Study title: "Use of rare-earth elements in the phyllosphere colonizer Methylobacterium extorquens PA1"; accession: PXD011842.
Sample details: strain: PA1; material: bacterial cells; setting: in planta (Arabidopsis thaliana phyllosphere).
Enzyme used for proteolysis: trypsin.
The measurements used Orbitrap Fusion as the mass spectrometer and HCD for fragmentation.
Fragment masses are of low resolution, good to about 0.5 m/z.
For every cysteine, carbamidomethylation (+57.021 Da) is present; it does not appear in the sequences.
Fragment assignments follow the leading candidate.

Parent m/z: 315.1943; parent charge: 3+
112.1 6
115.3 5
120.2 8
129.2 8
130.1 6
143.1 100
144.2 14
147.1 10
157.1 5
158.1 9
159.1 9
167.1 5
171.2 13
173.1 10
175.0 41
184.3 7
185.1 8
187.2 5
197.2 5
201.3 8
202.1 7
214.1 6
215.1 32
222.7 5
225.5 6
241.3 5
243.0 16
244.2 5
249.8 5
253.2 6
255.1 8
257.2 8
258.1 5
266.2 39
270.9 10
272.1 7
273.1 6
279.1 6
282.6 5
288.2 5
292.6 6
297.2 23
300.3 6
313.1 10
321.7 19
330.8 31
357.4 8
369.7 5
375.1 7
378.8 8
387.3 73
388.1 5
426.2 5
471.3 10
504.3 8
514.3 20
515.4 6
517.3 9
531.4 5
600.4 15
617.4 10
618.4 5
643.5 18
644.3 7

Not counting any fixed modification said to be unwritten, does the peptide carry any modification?
No, there is none to report.

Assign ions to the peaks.
a(2) (143.1) | y(6)++ (387.3) | y(1) (175.0) | y(4)++ (266.2) | y(5)++ (330.8) | y(4)-NH3 (514.3) | y(5)-H2O++ (321.7) | b(2) (171.2) | y(1)-NH3 (158.1) | y(3) (375.1) | y(4)-NH3 M+1 (515.4) | y(2) (288.2) | y(4) (531.4)

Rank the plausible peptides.
AVIERSLR [high, 99%]

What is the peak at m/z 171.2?
The peak at m/z 171.2 is the ion b(2), which here means the first 2 residues (AV), charge 1+.

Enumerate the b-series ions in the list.
b2.